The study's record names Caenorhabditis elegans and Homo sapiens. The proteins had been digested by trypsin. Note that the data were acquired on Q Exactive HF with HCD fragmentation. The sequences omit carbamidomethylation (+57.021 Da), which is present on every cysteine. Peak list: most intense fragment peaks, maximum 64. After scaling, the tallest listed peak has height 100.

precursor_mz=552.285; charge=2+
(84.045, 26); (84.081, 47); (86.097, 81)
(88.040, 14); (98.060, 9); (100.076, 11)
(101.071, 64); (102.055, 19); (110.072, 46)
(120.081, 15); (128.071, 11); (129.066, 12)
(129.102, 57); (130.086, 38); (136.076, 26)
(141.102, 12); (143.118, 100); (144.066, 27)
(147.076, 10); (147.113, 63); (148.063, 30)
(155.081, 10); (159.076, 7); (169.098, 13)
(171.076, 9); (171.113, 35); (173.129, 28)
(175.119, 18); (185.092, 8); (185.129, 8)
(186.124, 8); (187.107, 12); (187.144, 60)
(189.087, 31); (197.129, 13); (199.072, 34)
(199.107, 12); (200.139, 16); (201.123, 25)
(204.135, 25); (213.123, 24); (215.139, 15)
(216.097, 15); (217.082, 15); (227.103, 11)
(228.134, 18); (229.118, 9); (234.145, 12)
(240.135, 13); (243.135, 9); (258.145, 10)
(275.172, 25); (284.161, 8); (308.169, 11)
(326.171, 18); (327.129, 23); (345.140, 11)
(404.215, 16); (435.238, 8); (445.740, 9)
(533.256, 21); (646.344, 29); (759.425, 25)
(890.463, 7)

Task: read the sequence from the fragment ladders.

Neutral mass 1102.555 Da (precursor m/z 552.285, 2+).

We read the y series from the C-terminus, starting from water plus a proton (19.018):
y1 147.113: +128.095 = K
y2 204.135: +57.022 = G
y3 275.172: +71.037 = A
y4 404.215: +129.043 = E
y5 533.256: +129.041 = E
y6 646.344: +113.088 = L/I
y7 759.425: +113.081 = L/I
From the last y ion to the intact peptide (MH+): 344.14 = residues not identified by this step

b series, N-terminal residue first, counted from a proton (1.007):
b2 217.082: +216.075 = tentatively D + T, or E + S, order unknown
b3 345.140: +128.058 = Q

That gives (216.075 Da)QLLEEAGK; these steps do not settle the rest. Mass does not tell L from I, so L stands for either.

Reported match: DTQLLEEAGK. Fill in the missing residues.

216.075: DT, 216.075 by calculation
Its calculated mass is 1102.551 Da, and the precursor gives 1102.555.

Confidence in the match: confident
Fragment matches: 84.045 -> E-H2O immonium | 84.081 -> K-NH3 immonium | 86.097 -> L/I immonium | 88.040 -> a1 | 101.071 -> Q immonium | 102.055 -> E immonium | 129.102 -> y1-H2O | 130.086 -> y1-NH3 | 147.113 -> y1 | 186.124 -> y2-H2O | 187.107 -> y2-NH3 | 189.087 -> a2 | 199.072 -> b2-H2O | 204.135 -> y2 | 217.082 -> b2 | 258.145 -> y3-NH3 | 275.172 -> y3 | 327.129 -> b3-H2O | 345.140 -> b3 | 404.215 -> y4 | 435.238 -> y8-H2O(2+) | 533.256 -> y5 | 646.344 -> y6 | 759.425 -> y7